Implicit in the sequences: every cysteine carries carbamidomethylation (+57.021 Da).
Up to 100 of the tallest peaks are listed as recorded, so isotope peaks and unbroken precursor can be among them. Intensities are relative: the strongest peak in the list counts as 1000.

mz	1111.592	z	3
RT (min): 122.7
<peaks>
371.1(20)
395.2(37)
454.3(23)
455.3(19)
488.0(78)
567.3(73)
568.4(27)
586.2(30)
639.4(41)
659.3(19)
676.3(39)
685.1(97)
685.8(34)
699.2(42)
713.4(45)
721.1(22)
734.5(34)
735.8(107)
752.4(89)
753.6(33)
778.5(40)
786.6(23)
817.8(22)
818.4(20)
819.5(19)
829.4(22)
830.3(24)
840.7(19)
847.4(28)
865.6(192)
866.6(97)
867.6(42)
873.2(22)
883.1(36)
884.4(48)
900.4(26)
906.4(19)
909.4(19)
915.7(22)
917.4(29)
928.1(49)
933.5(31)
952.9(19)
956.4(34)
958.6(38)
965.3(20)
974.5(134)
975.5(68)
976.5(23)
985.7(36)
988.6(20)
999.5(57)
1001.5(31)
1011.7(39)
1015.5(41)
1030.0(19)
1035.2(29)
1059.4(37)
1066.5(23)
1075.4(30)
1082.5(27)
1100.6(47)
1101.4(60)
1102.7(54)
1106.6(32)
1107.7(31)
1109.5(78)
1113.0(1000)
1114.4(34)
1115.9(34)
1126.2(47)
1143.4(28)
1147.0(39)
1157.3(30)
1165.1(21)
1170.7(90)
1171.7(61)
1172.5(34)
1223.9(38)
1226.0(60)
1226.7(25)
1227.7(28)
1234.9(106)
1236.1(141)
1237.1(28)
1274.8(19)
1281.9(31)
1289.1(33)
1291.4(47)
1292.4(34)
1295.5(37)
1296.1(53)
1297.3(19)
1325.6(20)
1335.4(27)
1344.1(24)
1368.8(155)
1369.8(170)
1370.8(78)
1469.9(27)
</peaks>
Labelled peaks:
y7 778.5
y9 +PV 974.5
y9(2+) 488.0
y11 +PV 1170.7
y13 +PT 1368.8
y13(2+) 685.1
y14 +T 1469.9
y20(2+) 1011.7
y24(2+) 1234.9
y25(2+) +L 1291.4
b7 639.4
b8 +L 752.4
b9 +L 865.6
b18(2+) 883.1
b8-H2O 734.5
b8 M+1 753.6
b9 M+1 866.6
y9 M+1 975.5
y11 M+1 1171.7
Possible sequences:
#1 GQIPATALLPTM[Oxidation]TPDGLAVTPTPVPVVGSQMTR (prob. 90%)
Formula: C146H246N38O46S2; Share of listed intensity explained: 27%; Backbone bonds with an ion: 10 of 32; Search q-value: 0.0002; Protein match: Splicing factor U2AF 65 kDa subunit (U2AF2, P26368); Protein positions: 114-146; Organism: Homo sapiens; Specificity: one end was not made by the enzyme; Order taken from the database: G1-A7, P10-T13, P14-A18, P21-T22, P23-V24, P25-V26, V27-R33

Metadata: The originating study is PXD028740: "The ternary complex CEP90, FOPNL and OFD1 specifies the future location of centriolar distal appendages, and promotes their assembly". Source organism: Homo sapiens. Recorded for this sample: strain: HEK293 Flp-In T-REx; material: centrosome-nucleus complexes; extract: streptavidin pull-down (BioID). Digestion of the proteins employed trypsin. Precursors were fragmented using CID; instrument: Orbitrap Fusion. MS2 resolution: low (0.5 m/z tolerance).